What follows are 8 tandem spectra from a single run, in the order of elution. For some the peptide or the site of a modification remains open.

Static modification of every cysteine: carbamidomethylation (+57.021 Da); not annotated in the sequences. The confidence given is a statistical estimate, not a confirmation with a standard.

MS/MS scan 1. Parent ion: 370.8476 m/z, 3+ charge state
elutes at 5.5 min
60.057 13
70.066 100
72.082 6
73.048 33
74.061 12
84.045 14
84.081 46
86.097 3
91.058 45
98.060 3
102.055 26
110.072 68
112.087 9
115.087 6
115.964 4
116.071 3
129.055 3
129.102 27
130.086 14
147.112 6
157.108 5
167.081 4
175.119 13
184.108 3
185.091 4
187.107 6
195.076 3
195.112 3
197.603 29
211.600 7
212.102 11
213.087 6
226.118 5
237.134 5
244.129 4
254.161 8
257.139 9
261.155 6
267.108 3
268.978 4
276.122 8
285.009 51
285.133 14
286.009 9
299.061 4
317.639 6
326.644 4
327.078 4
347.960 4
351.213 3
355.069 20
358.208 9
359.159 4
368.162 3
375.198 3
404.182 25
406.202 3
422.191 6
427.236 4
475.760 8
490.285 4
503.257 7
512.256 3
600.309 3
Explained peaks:
* 147.112 = y1 +K
* 74.061 = y1^2
* 261.155 = y2 +N
* 358.208 = y3 +P
* 285.133 = b2 +HF
* 422.191 = b3 +H
* 211.600 = b3^2
* 276.122 = b4^2 +E
* 326.644 = b5^2 +T
* 129.102 = y1-H2O
* 130.086 = y1-NH3
* 244.129 = y2-NH3
* 404.182 = b3-H2O
* 317.639 = b5-H2O^2
* 368.162 = b6-H2O^2
* 257.139 = a2
* 70.066 = Imm-P
* 84.045 = Imm-E-H2O
* 84.081 = Imm-K-NH3
* 102.055 = Imm-E
* 110.072 = Imm-H
Possible peptides:
  HFHETTPNK	0.99
Formula: C49H71N15O15
Matched intensity: 52%

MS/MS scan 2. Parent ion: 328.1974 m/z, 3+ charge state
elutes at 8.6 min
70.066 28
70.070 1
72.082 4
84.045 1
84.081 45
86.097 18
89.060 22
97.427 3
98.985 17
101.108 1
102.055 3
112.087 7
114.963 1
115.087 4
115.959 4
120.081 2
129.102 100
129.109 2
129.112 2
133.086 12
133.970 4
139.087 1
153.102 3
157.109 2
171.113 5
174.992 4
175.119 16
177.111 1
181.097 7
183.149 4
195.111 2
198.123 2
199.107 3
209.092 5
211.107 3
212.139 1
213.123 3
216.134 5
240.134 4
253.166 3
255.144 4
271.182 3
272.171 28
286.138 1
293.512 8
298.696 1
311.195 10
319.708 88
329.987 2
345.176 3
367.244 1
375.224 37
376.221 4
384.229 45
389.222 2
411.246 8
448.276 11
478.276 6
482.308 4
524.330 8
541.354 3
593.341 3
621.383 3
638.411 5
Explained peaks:
* 175.119 = y1 +R
* 272.171 = y2 +P
* 482.308 = y4 +IP
* 638.411 = y5 +R
* 319.708 = y5^2
* 171.113 = b2 +GL
* 345.176 = b4 +SS
* 157.109 = y1-H2O
* 255.144 = y2-NH3
* 621.383 = y5-NH3
* 311.195 = y5-NH3^2
* 153.102 = b2-H2O
* 240.134 = b3-H2O
* 367.244 = internal RIP
* 70.066 = Imm-P
* 86.097 = Imm-L/I
* 112.087 = Imm-R-NH3
* 129.112 = Imm-R
Possible peptides:
  GLSSRIPPR	0.90
Formula: C42H75N15O12
Matched intensity: 36%

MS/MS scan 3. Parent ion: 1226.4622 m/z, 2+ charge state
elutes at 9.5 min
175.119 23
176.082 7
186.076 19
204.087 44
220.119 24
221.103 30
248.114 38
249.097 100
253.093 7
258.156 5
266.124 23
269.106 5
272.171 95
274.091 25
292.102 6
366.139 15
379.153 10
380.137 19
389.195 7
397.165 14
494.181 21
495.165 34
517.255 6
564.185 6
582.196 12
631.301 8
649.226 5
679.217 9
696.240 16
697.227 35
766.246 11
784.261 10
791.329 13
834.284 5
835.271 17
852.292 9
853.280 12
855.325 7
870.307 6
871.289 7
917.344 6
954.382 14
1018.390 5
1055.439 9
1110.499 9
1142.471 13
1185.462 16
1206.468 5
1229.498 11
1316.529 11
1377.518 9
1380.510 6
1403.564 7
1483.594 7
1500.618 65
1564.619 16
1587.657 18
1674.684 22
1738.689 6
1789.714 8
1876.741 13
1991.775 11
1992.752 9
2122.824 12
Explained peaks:
* 175.119 = y1 +R
* 855.325 = y6
* 1018.390 = y7 +Y
* 1206.468 = y9 +ST
* 1564.619 = y13
* 1738.689 = y15 +SS
* 266.124 = b2 +QH
* 397.165 = b3 +M
* 389.195 = y3-CH4SO
* 517.255 = y4-CH4SO
* 631.301 = y5-CH4SO
* 791.329 = y6-CH4SO
* 1055.439 = y8-CH4SO
* 1142.471 = y9-CH4SO
* 1229.498 = y10-CH4SO
* 1316.529 = y11-CH4SO
* 1403.564 = y12-CH4SO
* 1500.618 = y13-CH4SO
* 1587.657 = y14-CH4SO
* 1674.684 = y15-CH4SO
* 1789.714 = y16-CH4SO
* 1876.741 = y17-CH4SO
* 1991.775 = y18-CH4SO
* 248.114 = b2-H2O
* 249.097 = b2-NH3
* 379.153 = b3-H2O
* 380.137 = b3-NH3
* 494.181 = b4-H2O
* 495.165 = b4-NH3
* 582.196 = b5-NH3
* 696.240 = b6-H2O
* 697.227 = b6-NH3
* 784.261 = b7-NH3
* 870.307 = b8-H2O
* 871.289 = b8-NH3
Possible peptides:
  QHMDSDSSPSSSSTYCNQM(+15.99)MR	0.45
  QHMDSDSSPSSSSTYCNQMM(+15.99)R	0.40
The doubt is over which residue is modified.

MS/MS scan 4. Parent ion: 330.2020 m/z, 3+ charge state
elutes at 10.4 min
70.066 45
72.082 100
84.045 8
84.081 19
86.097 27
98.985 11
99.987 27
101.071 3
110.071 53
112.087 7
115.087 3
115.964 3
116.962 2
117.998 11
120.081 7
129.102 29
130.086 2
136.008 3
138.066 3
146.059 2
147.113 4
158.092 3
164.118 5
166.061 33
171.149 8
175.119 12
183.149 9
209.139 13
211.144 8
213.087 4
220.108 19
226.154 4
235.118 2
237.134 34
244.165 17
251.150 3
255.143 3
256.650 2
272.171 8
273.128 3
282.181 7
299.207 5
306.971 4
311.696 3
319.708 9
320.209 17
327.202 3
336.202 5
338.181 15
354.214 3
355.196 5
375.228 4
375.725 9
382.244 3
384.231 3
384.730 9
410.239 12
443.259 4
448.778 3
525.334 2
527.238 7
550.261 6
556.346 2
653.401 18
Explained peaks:
* 147.113 = y1 +K
* 244.165 = y2 +P
* 443.259 = y4 +AQ
* 556.346 = y5 +L
* 653.401 = y6 +P
* 327.202 = y6^2
* 336.202 = b3 +VVH
* 129.102 = y1-H2O
* 130.086 = y1-NH3
* 226.154 = y2-H2O
* 354.214 = y3-H2O
* 355.196 = y3-NH3
* 171.149 = a2
* 183.149 = internal PL-CO
* 209.139 = internal VH-CO
* 211.144 = internal PL
* 235.118 = internal HP
* 237.134 = internal VH
* 282.181 = internal PLA
* 410.239 = internal PLAQ
* 70.066 = Imm-P
* 72.082 = Imm-V
* 84.045 = Imm-Q-NH3
* 84.081 = Imm-K-NH3
* 86.097 = Imm-L/I
* 101.071 = Imm-Q
* 110.071 = Imm-H
Possible peptides:
  VVHPLAQPK	0.95
Formula: C46H77N13O11
Matched intensity: 62%

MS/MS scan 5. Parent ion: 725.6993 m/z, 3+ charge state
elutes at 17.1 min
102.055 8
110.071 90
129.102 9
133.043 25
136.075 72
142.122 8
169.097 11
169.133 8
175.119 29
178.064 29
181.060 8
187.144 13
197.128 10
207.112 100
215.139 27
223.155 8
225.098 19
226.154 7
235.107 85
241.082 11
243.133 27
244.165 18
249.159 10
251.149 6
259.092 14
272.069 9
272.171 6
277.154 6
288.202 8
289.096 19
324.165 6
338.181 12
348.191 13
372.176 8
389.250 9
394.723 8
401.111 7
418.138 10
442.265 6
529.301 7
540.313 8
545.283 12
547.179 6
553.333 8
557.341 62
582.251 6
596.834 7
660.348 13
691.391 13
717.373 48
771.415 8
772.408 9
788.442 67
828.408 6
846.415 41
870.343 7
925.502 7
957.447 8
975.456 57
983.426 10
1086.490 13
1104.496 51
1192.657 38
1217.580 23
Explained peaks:
* 244.165 = y2 +PK
* 691.391 = y6
* 788.442 = y7 +P
* 394.723 = y7^2
* 925.502 = y8 +H
* 1192.657 = y11 +PAV
* 596.834 = y11^2
* 289.096 = b2 +CQ
* 418.138 = b3 +E
* 547.179 = b4 +E
* 870.343 = b7 +VSH
* 983.426 = b8 +I
* 129.102 = y1-H2O
* 226.154 = y2-H2O
* 771.415 = y7-NH3
* 272.069 = b2-NH3
* 401.111 = b3-NH3
* 957.447 = b17-H2O^2
* 133.043 = a1
* 324.165 = internal VSH
* 338.181 = internal SHI
* 545.283 = internal PGSFR
* 102.055 = Imm-E
* 110.071 = Imm-H
Possible peptides:
  CQEEVSHIPAVHPGSFRPK	0.99
Formula: C95H147N29O28S
Matched intensity: 31%

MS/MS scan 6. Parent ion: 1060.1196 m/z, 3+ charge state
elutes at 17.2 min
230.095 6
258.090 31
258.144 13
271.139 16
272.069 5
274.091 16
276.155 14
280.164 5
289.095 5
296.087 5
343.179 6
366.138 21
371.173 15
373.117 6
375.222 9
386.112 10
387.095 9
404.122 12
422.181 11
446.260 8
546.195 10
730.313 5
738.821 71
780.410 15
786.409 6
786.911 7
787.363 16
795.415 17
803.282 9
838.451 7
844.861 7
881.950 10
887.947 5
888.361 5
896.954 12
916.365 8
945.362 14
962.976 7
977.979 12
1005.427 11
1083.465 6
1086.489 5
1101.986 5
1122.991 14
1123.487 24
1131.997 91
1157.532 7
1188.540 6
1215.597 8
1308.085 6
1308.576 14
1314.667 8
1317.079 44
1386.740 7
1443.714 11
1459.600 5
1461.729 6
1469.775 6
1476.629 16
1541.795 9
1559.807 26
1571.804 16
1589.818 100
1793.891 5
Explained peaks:
* 422.181 = y3 +SCR
* 945.362 = y7
* 1476.629 = y11
* 738.821 = y11^2
* 844.861 = y13^2 +PD
* 1005.427 = y16^2 +SFS
* 1083.465 = y18^2 +GV
* 1131.997 = y19^2 +P
* 1188.540 = y20^2 +I
* 1317.079 = y22^2 +PC
* 271.139 = b3 +AAQ
* 546.195 = b5 +CD
* 803.282 = b7 +PC
* 916.365 = b8 +I
* 1459.600 = y11-NH3
* 730.313 = y11-NH3^2
* 1122.991 = y19-H2O^2
* 1123.487 = y19-NH3^2
* 1308.085 = y22-H2O^2
* 1308.576 = y22-NH3^2
* 230.095 = internal PC-CO
* 258.090 = internal PC
* 289.095 = internal QC
* 371.173 = internal PCI
* 373.117 = internal CDP
* 404.122 = internal QCD
Possible peptides:
  AAQCDPCIPGVSFSPDHHTRPHCESCR	0.90
Formula: C129H196N44O43S4
Matched intensity: 51%

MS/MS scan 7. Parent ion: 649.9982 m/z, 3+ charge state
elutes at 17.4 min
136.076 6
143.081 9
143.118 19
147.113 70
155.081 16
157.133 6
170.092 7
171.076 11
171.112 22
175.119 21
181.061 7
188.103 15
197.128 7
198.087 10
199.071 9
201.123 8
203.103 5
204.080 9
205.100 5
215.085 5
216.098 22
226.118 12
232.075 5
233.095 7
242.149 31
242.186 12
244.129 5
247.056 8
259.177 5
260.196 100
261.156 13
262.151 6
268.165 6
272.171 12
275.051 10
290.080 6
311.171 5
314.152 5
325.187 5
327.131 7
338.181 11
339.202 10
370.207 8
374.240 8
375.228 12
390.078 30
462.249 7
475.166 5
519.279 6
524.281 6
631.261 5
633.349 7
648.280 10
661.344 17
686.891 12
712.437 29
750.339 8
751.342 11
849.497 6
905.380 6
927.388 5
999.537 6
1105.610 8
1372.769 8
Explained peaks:
* 147.113 = y1 +K
* 261.156 = y2 +N
* 374.240 = y3 +L
* 712.437 = y6 +PLQ
* 849.497 = y7 +H
* 1105.610 = y10 +GAQ
* 1372.769 = y13 +PGL
* 686.891 = y13^2
* 216.098 = b2 +NT
* 244.129 = y2-NH3
* 198.087 = b2-H2O
* 199.071 = b2-NH3
* 327.131 = b3-H2O
* 188.103 = a2
* 226.118 = internal APG
* 242.149 = internal LGA
* 268.165 = internal PGL
* 325.187 = internal PGLG
* 339.202 = internal PLQ
* 370.207 = internal LGAQ
* 524.281 = internal PGLGAQ
Possible peptides:
  NTECAPGLGAQHPLQLNK	0.90
Formula: C82H134N26O27S
Matched intensity: 38%

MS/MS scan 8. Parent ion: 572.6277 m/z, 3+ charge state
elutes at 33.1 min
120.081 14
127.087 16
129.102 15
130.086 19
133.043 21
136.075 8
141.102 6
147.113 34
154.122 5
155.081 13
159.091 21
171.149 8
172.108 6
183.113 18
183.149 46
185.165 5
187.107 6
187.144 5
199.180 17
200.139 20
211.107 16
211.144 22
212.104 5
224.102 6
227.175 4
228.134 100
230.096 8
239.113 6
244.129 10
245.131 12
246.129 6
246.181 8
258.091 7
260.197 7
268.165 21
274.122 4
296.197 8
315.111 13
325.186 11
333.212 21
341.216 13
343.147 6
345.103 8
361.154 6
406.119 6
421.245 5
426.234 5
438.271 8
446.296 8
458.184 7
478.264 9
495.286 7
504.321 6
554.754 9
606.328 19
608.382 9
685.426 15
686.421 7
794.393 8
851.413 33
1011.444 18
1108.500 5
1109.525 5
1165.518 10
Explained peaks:
* 147.113 = y1 +K
* 246.181 = y2 +V
* 333.212 = y3 +S
* 446.296 = y4 +L
* 606.328 = y5 +C
* 794.393 = y7 +GM
* 851.413 = y8 +G
* 1011.444 = y9 +C
* 1108.500 = y10 +P
* 554.754 = y10^2
* 1165.518 = y11 +G
* 228.134 = b2 +IN
* 341.216 = b3 +I
* 438.271 = b4 +P
* 608.382 = b6 +IG
* 129.102 = y1-H2O
* 130.086 = y1-NH3
* 211.107 = b2-NH3
* 421.245 = b4-NH3
* 200.139 = a2
* 127.087 = internal GP-CO
* 155.081 = internal GP
* 183.149 = internal IP-CO
* 187.107 = internal SV
* 211.144 = internal IP
* 230.096 = internal PC-CO
* 246.129 = internal CL-CO
* 258.091 = internal PC
* 268.165 = internal PIG
* 274.122 = internal CL
* 315.111 = internal GPC
* 325.186 = internal NIP
* 361.154 = internal CLS
* 406.119 = internal CGGM
* 133.043 = Imm-C(cam)
Possible peptides:
  INIPIGPCGGMCLSVK	0.99
Formula: C73H126N20O21S3
Matched intensity: 70%

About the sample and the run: Species of origin: Homo sapiens. The study surveys proteins other than human chorionic gonadotrophin in commercial hCG pharmaceutical formulations. Several batches of urine-derived products and one recombinant product were digested and analysed by shotgun proteomics to identify contaminating urinary proteins. Digestion was done with trypsin. Which instrument and fragmentation? Q Exactive and HCD.